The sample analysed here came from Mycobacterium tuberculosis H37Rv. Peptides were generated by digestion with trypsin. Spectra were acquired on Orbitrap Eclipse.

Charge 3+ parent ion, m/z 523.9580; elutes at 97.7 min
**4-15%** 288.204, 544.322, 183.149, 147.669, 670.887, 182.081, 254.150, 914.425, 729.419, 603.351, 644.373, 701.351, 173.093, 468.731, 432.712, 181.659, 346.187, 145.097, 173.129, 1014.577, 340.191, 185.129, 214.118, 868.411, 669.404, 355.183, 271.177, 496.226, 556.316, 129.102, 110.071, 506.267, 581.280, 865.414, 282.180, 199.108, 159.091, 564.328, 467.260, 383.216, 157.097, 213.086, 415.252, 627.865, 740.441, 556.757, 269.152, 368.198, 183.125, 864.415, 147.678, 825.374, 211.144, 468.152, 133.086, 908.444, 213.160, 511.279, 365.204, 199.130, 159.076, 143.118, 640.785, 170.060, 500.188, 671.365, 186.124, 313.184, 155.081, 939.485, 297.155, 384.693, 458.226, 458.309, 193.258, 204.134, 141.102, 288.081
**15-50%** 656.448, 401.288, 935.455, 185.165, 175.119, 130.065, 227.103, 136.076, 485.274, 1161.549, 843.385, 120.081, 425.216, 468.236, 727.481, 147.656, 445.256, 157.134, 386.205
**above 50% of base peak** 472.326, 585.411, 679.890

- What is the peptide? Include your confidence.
  TAVNVADGDAALALLR - 0.99

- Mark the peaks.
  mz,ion
145.097,a(2)
155.081,b(2)-H2O
173.093,b(2)
175.119,y(1)
254.150,b(3)-H2O
271.177,y(2)-NH3
288.081,internal-DGD
288.204,y(2)
368.198,b(4)-H2O
386.205,b(4)
401.288,y(3)
467.260,b(5)-H2O
472.326,y(4)
485.274,b(5)
556.316,b(6)
585.411,y(5)
656.448,y(6)
727.481,y(7)
825.374,b(9)-H2O
843.385,b(9)
914.425,b(10)

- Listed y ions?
  y1, y2, y3, y4, y5, y6 and y7.

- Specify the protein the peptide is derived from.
  UDP-N-acetylmuramoyl-tripeptide--D-alanyl-D-alanine ligase (murF, P9WJL1), residues 458 to 473.

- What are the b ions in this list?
  b2, b4, b5, b6, b9 and b10.

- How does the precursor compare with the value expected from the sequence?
  Expected m/z 523.9580; deviation 0.0 ppm.